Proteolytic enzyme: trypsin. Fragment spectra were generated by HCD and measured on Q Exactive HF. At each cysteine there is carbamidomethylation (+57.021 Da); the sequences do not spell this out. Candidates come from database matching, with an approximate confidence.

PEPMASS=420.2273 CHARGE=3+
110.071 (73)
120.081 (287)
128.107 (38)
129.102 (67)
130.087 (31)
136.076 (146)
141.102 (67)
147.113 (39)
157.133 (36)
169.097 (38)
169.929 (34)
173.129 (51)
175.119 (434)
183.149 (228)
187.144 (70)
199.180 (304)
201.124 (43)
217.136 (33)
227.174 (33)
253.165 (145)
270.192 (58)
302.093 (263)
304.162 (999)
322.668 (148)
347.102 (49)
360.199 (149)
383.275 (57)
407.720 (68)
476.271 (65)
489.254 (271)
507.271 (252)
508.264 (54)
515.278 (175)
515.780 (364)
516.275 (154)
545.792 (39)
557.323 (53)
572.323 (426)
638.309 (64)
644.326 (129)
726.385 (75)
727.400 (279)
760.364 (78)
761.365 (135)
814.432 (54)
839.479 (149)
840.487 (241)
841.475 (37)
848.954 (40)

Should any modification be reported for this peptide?
None to report.

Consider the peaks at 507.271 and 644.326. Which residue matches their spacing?
Gap of 137.055 observed, consistent with residue mass 137.059 for histidine (H).

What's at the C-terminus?
Arginine, symbol R.

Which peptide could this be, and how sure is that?
APLYGLHFGGAR, 99%

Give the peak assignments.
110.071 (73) [immonium H]
120.081 (287) [immonium F]
128.107 (38) [?]
129.102 (67) [?]
130.087 (31) [?]
136.076 (146) [immonium Y]
141.102 (67) [a2]
147.113 (39) [?]
157.133 (36) [?]
169.097 (38) [b2]
169.929 (34) [?]
173.129 (51) [?]
175.119 (434) [y1]
183.149 (228) [?]
187.144 (70) [?]
199.180 (304) [?]
201.124 (43) [?]
217.136 (33) [?]
227.174 (33) [?]
253.165 (145) [?]
270.192 (58) [?]
302.093 (263) [?]
304.162 (999) [?]
322.668 (148) [y6^2+]
347.102 (49) [?]
360.199 (149) [y4]
383.275 (57) [?]
407.720 (68) [y8^2+]
476.271 (65) [?]
489.254 (271) [y9^2+]
507.271 (252) [y5]
508.264 (54) [?]
515.278 (175) [?]
515.780 (364) [?]
516.275 (154) [?]
545.792 (39) [y10^2+]
557.323 (53) [?]
572.323 (426) [?]
638.309 (64) [?]
644.326 (129) [y6]
726.385 (75) [?]
727.400 (279) [?]
760.364 (78) [?]
761.365 (135) [?]
814.432 (54) [y8]
839.479 (149) [?]
840.487 (241) [?]
841.475 (37) [?]
848.954 (40) [?]

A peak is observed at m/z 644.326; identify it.
Ion y6 is the peak at m/z 644.326: the last 6 residues (HFGGAR), charge 1+.

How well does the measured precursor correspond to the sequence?
The expected m/z is 420.2279, making the error -1.4 ppm.